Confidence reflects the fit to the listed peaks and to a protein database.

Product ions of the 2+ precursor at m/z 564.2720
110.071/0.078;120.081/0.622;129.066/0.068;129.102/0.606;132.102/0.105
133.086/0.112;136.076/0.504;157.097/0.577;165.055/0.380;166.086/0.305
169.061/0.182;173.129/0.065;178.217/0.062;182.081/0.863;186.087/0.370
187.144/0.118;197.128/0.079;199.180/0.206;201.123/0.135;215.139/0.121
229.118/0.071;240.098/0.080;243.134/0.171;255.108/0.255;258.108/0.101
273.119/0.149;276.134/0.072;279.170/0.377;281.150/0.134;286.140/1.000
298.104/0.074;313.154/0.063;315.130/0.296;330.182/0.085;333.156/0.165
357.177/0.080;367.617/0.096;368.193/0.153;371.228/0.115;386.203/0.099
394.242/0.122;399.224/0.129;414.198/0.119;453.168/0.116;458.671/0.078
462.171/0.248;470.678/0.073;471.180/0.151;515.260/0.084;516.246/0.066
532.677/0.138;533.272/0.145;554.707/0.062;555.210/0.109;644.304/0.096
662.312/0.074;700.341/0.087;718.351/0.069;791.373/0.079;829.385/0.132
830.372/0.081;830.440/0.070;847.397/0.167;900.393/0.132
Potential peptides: {"GQSLFGQEVY": 0.99}
Modifications: none; Molecular formula: C51H74N12O17; Calculated monoisotopic mass: 1126.5295 Da; Precursor error: -0.0 ppm; Explained intensity: 41%; Bonds covered: 7 of 9; Precursor neutral mass: 1126.529 Da
Assignments:
120.081 → immonium F
136.076 → immonium Y
169.061 → b2-NH3
182.081 → y1
186.087 → b2
255.108 → b3-H2O
273.119 → b3
281.150 → y2
315.130 → int. GQE
333.156 → int. FGQ
357.177 → int. QEV
368.193 → b4-H2O
386.203 → b4
414.198 → int. GQEV
515.260 → b5-H2O
516.246 → b5-NH3
533.272 → b5
700.341 → b7-H2O
718.351 → b7
829.385 → b8-H2O
830.372 → b8-NH3
847.397 → b8

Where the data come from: Species of origin: Homo sapiens. Recorded for this sample: extract: HLA-I bound peptides (immunoprecipitation). Protease digestion: not performed. Instrument: Orbitrap Fusion Lumos, HCD.